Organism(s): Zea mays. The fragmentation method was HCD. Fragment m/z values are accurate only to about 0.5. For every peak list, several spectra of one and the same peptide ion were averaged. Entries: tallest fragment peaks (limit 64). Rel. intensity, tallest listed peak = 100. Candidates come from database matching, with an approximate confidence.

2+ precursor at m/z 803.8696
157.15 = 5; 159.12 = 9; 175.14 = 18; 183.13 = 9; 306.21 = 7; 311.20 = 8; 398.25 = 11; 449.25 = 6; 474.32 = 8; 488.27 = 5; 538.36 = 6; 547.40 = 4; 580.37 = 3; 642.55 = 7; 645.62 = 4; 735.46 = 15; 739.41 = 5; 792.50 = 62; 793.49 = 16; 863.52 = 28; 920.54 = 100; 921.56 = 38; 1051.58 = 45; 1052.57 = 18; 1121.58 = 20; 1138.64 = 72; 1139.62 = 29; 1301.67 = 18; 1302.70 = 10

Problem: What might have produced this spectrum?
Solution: ASFYSMGAGYVNPSR - 99%

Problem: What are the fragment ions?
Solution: 920.54 is y9, 1138.64 is y11, 792.50 is y7, 1051.58 is y10, 921.56 is y9 iso1, 1139.62 is y11 iso1, 863.52 is y8, 1121.58 is y11-NH3, 1052.57 is y10 iso1, 175.14 is y1, 1301.67 is y12, 793.49 is y7 iso1, 735.46 is y6, 1302.70 is y12 iso1, 159.12 is b2, 306.21 is b3, 642.55 is y12-H2O++, 538.36 is b5-H2O, 157.15 is y1-H2O